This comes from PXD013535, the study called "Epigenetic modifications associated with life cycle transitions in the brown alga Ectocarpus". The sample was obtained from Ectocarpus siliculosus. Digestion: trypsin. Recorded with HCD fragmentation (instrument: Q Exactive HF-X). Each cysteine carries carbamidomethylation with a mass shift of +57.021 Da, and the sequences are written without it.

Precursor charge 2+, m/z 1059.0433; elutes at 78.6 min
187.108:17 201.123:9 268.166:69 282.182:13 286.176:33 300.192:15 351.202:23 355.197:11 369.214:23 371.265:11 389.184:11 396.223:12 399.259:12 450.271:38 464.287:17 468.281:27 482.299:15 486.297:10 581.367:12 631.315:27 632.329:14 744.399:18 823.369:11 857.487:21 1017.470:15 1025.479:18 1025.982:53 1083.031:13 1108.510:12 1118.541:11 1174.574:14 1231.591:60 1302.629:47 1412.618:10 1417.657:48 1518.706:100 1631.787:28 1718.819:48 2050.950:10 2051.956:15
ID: VSVLSITDAGDSDILRQGAEA
Assignment confidence: 99%
Could also be: none
Formula: C88H149N25O35
Theoretical neutral mass: 2116.0648 Da
Precursor error: +3.4 ppm
Bond coverage: 12 of 20
Protein match: Ribosomal protein rpl30 (Esi_0043_0146, D8LN84)
Protein's organism: Ectocarpus siliculosus
Measured neutral mass: 2116.072 Da
Residues whose order the peaks leave open: V1-S2, D11-D13, R16-A21
Fragment annotation: 187.11 -> b2, 201.12 -> LS internal, 268.17 -> b3-H2O, 282.18 -> SVL-H2O internal, 286.18 -> b3, 300.19 -> SVL internal, 371.27 -> a4, 399.26 -> b4, 468.28 -> b5-H2O, 486.30 -> b5, 581.37 -> b6-H2O, 631.32 -> y6, 744.40 -> y7, 857.49 -> y8, 1174.57 -> y11, 1231.59 -> y12, 1302.63 -> y13, 1417.66 -> y14, 1518.71 -> y15, 1631.79 -> y16, 1718.82 -> y17